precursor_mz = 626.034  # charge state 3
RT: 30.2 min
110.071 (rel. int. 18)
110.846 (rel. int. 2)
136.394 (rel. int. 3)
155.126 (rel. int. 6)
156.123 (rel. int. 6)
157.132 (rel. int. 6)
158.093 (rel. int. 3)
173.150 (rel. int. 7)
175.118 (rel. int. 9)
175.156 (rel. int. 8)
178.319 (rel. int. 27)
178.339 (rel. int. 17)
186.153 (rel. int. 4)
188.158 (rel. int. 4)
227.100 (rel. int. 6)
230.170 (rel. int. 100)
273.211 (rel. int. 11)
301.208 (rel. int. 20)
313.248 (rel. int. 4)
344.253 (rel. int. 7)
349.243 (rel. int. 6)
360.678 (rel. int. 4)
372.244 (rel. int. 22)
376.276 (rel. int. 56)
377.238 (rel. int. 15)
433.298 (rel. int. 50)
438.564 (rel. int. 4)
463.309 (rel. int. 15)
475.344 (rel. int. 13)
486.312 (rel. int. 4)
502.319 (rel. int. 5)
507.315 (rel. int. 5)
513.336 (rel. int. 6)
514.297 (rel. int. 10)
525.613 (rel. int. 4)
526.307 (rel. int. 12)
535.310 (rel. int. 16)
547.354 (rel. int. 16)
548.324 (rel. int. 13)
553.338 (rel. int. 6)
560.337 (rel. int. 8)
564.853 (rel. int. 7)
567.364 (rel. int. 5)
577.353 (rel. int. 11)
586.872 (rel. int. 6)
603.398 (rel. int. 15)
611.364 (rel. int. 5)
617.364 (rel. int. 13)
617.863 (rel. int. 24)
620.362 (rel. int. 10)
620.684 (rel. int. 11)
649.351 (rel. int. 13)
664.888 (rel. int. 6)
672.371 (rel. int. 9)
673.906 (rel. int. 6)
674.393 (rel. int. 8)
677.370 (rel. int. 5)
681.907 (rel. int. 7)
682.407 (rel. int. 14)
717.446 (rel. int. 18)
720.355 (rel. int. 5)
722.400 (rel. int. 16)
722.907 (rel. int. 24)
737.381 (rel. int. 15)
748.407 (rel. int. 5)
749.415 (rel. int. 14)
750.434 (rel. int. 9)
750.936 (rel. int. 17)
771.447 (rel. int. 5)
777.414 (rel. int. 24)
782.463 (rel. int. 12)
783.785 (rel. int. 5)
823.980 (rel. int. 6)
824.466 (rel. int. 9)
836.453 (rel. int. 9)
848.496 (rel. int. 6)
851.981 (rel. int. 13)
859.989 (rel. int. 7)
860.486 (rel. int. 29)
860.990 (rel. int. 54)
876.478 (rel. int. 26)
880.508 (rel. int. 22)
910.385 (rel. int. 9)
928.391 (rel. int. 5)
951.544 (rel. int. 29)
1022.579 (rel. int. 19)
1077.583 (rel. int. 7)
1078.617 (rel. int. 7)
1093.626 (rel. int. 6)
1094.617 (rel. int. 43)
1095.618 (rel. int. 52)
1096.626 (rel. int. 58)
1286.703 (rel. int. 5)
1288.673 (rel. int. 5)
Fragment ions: 230.170 intact tag, 376.276 y1, 433.298 y2, 722.907 b9²⁺ isotope, 110.071 H immonium, 722.400 b9²⁺, 377.238 b1, 548.324 y3, 514.297 b2, 620.362 precursor-NH3³⁺, 750.434 y10²⁺, 672.371 b4, 564.853 b6²⁺, 681.907 y9²⁺, 664.888 b8²⁺, 553.338 y6²⁺, 349.243 a1, 748.407 y5, 771.447 b5, 677.370 y4, 486.312 a2
Peptide call: [TMT6plex]-FHGTVK[TMT6plex]AEN[Deamidated]GK[TMT6plex], probability 99%
Modifications: a TMT 6/10/11-plex tag on the N-terminus, a TMT 6/10/11-plex tag on K6, deamidation on N9 and a TMT 6/10/11-plex tag on K11; Cleavages seen: 9 of 10; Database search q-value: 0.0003; Source protein: Glyceraldehyde-3-phosphate dehydrogenase (GAPDH, P04406); Location: 56-66; Organism: Homo sapiens; Residues whose order the peaks leave open: G3-T4

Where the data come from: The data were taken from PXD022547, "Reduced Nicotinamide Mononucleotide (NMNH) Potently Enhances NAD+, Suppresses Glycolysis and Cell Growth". The sample was obtained from Homo sapiens. Experimental condition: material: cultured cells. The digest was prepared with trypsin. Instrument: Orbitrap Fusion Lumos; fragmentation: HCD.